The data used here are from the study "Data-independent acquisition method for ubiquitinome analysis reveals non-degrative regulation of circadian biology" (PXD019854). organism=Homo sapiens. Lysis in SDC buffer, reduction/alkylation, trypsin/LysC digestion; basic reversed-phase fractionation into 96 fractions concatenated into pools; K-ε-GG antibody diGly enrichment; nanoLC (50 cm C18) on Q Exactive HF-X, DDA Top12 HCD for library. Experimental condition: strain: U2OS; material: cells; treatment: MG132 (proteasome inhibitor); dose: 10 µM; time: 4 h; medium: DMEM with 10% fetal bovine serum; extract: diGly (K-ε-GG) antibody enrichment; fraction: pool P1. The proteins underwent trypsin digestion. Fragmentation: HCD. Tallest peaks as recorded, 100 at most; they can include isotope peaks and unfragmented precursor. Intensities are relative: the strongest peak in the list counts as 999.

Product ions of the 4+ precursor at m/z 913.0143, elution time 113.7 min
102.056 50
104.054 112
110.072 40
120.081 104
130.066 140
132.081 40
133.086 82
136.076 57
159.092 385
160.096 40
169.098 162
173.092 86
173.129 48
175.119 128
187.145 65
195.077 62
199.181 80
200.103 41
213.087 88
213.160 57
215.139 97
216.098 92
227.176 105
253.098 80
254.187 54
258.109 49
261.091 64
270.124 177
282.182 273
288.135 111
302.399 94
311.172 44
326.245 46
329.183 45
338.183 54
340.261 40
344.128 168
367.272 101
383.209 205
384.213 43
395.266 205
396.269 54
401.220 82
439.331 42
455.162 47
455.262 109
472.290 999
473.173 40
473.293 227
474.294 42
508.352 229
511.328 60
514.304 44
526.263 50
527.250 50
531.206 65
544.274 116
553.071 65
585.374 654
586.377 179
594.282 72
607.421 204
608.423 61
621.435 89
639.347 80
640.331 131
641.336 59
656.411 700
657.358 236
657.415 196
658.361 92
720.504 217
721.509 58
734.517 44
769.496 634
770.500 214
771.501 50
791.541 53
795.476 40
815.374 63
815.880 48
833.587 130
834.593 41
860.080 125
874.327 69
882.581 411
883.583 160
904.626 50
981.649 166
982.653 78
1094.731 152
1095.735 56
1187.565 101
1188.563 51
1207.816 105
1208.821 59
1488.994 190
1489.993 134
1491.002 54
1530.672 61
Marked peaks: 175.119 (y1); 472.290 (y4); 585.374 (y5); 656.411 (y6); 769.496 (y7); 882.581 (y8); 981.649 (y9); 1094.731 (y10); 1207.816 (y11); 1488.994 (y14); 215.139 (b2); 329.183 (b3); 544.274 (b5); 657.358 (b6); 1187.565 (b11); 455.262 (y4-NH3); 311.172 (b3-H2O); 526.263 (b5-H2O); 527.250 (b5-NH3); 639.347 (b6-H2O); 640.331 (b6-NH3); 1530.672 (b14-H2O); 187.145 (a2); 169.098 (internal PA); 199.181 (internal IL-CO); 200.103 (internal AQ); 213.160 (internal LV); 216.098 (internal TN); 227.176 (internal IL); 258.109 (internal QE); 261.091 (internal EM); 270.124 (internal WT-H2O); 282.182 (internal LPA); 288.135 (internal WT); 326.245 (internal ILV); 340.261 (internal IIL); 383.209 (internal WTI-H2O); 395.266 (internal ILPA); 401.220 (internal WTI); 439.331 (internal IILV); 508.352 (internal PAIIL); 514.304 (internal WTIL); 607.421 (internal PAIILV); 102.056 (Imm-E); 104.054 (Imm-M); 159.092 (Imm-W); 160.096 (Imm-W M+1); 384.213 (internal WTI-H2O M+1); 396.269 (internal ILPA M+1); 473.293 (y4 M+1); 474.294 (y4 M+2); 586.377 (y5 M+1); 608.423 (internal PAIILV M+1); 641.336 (b6-NH3 M+1); 657.415 (y6 M+1); 658.361 (b6 M+1); 770.500 (y7 M+1); 771.501 (y7 M+2); 883.583 (y8 M+1); 982.653 (y9 M+1); 1095.735 (y10 M+1); 1188.563 (b11 M+1); 1208.821 (y11 M+1); 1489.993 (y14 M+1); 1491.002 (y14 M+2)
Candidate peptides: {"LTNTNISDAQEMETVWTILPAIILVLIALPSLR": 0.99}
Formula: C166H278N40O49S; Precursor mass error: +1.9 ppm; Matched intensity: 79%; Bond coverage: 15 of 32; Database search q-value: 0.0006; Observed mass: 3648.028 Da